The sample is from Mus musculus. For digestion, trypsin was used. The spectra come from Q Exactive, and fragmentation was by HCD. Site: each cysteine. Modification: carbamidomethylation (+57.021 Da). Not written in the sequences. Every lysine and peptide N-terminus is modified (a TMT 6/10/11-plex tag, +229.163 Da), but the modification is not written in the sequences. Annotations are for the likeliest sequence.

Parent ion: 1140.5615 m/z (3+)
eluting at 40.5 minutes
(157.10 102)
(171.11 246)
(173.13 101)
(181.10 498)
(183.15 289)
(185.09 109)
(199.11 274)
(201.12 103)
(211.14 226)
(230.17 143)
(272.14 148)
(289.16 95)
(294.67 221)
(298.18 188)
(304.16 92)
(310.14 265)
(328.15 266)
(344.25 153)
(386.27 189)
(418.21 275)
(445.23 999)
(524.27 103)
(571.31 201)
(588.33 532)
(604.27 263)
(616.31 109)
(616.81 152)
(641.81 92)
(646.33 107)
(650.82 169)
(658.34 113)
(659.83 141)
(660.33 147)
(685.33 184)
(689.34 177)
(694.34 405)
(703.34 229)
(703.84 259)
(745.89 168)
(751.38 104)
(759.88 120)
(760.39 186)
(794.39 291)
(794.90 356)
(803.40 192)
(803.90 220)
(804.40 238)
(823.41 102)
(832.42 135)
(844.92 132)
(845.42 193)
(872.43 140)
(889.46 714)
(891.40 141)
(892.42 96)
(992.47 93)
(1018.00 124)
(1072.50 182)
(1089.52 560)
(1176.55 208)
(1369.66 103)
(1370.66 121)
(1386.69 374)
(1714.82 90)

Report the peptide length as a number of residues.
31 amino acid residues.

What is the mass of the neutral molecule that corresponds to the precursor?
First m/z − 1.00728, then × 3: 3418.663 Da.

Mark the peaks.
y2 +RN = 289.16; y3 +E = 418.21; y5 +GE = 604.27; y9 = 992.47; y10 +P = 1089.52; y11 +S = 1176.55; y13 +PL = 1386.69; b1 +R = 386.27; b3 +SN(+0.98) = 588.33; b3(2+) = 294.67; b6 +SVD = 889.46; b6(2+) = 445.23; b8(2+) +TG = 524.27; b10(2+) +PS = 616.31; b11(2+) +S = 659.83; b12(2+) +S = 703.34; b13(2+) +L = 759.88; b14(2+) +S = 803.40; y2-NH3 = 272.14; y10-NH3 = 1072.50; y13-NH3 = 1369.66; y13-NH3(2+) = 685.33; b3-NH3 = 571.31; b4-NH3 = 658.34; b6-NH3 = 872.43; b11-H2O(2+) = 650.82; b12-H2O(2+) = 694.34; b14-H2O(2+) = 794.39; b15-H2O(2+) = 844.92; PS-CO internal = 157.10; LG internal = 171.11; SL-CO internal = 173.13; TP-H2O internal = 181.10; PL-CO internal = 183.15; PS internal = 185.09; TP internal = 199.11; SL internal = 201.12; PL internal = 211.14; PLS internal = 298.18; PTE-H2O internal = 310.14; PTE internal = 328.15; cleaved tag = 230.17; b10(2+) isotope = 616.81; b11(2+) isotope = 660.33; b12(2+) isotope = 703.84; b13(2+) isotope = 760.39; b14-H2O(2+) isotope = 794.90; b14(2+) isotope = 803.90; b14(2+) 2nd isotope = 804.40; b15-H2O(2+) isotope = 845.42; y13-NH3 isotope = 1370.66

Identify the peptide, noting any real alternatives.
* RSN(+0.98)SVDTGPSSSLSTPTEPLSPTSSLGEERN (98%)

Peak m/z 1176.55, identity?
The peak at m/z 1176.55 is y11: the last 11 residues (SPTSSLGEERN), charge 1+.

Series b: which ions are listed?
b1, b3, b6, b8, b10, b11, b12, b13 and b14.

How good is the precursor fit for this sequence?
Taking 1140.5586 as the calculated m/z, the error equals +2.6 ppm.

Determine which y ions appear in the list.
y2, y3, y5, y9, y10, y11 and y13.